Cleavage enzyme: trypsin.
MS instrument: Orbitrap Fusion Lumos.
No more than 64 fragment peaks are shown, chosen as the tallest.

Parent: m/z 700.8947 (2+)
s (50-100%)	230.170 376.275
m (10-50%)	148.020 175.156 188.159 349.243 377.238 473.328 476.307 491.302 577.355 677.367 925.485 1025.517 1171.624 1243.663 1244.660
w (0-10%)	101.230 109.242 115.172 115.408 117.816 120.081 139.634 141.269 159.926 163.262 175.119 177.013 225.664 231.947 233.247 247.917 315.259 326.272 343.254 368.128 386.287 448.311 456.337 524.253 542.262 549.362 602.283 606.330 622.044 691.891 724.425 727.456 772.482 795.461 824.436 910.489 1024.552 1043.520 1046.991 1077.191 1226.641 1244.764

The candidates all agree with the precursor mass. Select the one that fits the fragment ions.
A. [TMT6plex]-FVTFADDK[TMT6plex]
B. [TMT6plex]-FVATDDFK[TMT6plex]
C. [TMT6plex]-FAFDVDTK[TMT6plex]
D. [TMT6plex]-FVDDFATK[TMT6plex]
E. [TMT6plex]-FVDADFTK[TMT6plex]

Answer: A
Matched ions (b and y): 14 for A, 6 for B, 4 for C, 6 for D and 6 for E.

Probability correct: 0.99
Annotation: 120.081 [imm F] | 230.170 [whole tag] | 349.243 [a1] | 376.275 [y1] | 377.238 [b1] | 448.311 [a2] | 476.307 [b2] | 491.302 [y2] | 549.362 [a3] | 577.355 [b3] | 606.330 [y3] | 677.367 [y4] | 691.891 [precursor-H2O^2] | 724.425 [b4] | 795.461 [b5] | 824.436 [y5] | 910.489 [b6] | 925.485 [y6] | 1024.552 [y7] | 1025.517 [b7]